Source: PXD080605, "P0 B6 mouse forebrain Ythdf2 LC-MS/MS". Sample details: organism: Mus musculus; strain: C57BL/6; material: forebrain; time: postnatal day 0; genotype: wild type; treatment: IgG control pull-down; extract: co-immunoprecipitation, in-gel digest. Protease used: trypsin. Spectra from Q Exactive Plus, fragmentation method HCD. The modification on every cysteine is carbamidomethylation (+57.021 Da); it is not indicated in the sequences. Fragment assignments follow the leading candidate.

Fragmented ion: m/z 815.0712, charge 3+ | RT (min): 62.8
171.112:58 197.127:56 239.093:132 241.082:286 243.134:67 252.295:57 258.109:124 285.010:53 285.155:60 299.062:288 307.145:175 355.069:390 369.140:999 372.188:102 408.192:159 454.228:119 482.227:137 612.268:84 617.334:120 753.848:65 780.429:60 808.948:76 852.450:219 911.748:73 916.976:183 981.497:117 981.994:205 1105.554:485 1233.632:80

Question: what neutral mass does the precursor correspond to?
With 1.00728 as the proton mass, (m/z − 1.00728) × 3 = 2442.192 Da.

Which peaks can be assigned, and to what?
171.112 [int(GL)], 241.082 [b2], 243.134 [int(LE)], 258.109 [int(EQ)], 285.155 [int(GGGL)], 307.145 [y2], 369.140 [b3], 408.192 [y3], 454.228 [a4], 482.227 [b4], 617.334 [y11++], 780.429 [y15++], 808.948 [y16++], 852.450 [y17++], 916.976 [y18++], 981.497 [y19++], 981.994 [y19++ isotope], 1105.554 [y10], 1233.632 [y11]

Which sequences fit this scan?
[Gln->pyro-Glu]-QEQLEESGGGLVKPGDTLTLTCK - 99%

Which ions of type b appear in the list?
b2, b3 and b4.

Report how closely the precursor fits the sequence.
m/z (calc) = 815.0722; error = -1.2 ppm.